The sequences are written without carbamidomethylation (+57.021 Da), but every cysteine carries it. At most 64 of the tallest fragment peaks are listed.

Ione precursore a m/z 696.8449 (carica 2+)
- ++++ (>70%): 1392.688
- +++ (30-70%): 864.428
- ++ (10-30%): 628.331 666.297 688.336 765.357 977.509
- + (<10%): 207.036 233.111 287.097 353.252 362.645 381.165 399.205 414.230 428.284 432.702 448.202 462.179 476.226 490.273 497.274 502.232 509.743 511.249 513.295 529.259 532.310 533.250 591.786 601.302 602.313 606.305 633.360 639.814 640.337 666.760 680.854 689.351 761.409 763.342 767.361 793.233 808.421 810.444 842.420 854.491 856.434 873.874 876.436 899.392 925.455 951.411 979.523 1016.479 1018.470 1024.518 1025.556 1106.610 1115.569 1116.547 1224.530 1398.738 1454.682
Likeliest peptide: DGDKLVVECVMK
Match confidence: confident
Modified residues: only the fixed ones | Formula: C58H101N15O20S2 | Monoisotopic mass: 1391.6789 Da | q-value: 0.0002 | Measured neutral mass: 1391.675 Da | Stretches of unproven order: D1-K4, V10-K12
Fragment annotation: 1392.69 -> p, 864.43 -> y7, 765.36 -> y6, 977.51 -> y8, 666.30 -> y5, 688.34 -> p-NH3++, 628.33 -> b6, 856.43 -> b8, 529.26 -> b5, 1016.48 -> b9, 602.31 -> y10-NH3++, 511.25 -> b5-H2O, 414.23 -> int GDKL

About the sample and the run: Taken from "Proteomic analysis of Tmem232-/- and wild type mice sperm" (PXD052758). The sample material stems from Mus musculus. Protein cleavage by trypsin. Source instrument: timsTOF Pro. Note that fragments of known charge are reported as if singly charged.